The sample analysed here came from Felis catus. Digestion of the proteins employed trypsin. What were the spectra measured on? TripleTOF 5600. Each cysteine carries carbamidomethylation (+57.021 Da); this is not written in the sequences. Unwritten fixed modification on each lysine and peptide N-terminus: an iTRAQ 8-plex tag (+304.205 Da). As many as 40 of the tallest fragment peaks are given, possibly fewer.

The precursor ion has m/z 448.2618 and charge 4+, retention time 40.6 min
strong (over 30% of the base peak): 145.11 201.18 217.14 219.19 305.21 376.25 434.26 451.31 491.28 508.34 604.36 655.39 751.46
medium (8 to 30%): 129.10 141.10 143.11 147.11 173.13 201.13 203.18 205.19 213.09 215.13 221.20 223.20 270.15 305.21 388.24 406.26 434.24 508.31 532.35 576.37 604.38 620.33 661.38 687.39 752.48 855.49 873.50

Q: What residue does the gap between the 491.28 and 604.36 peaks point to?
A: The residue mass of leucine or isoleucine (L/I) is 113.08, which matches the gap of 113.08.

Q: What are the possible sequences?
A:
1. EGLTVSFPFGK [confident, 99%]

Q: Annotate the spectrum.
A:
mz,ion
305.21,tag ion
406.26,a1
451.31,y1
491.28,b2
508.34,y2
576.37,a3
604.36,b3
687.39,b4-H2O
873.50,b6-H2O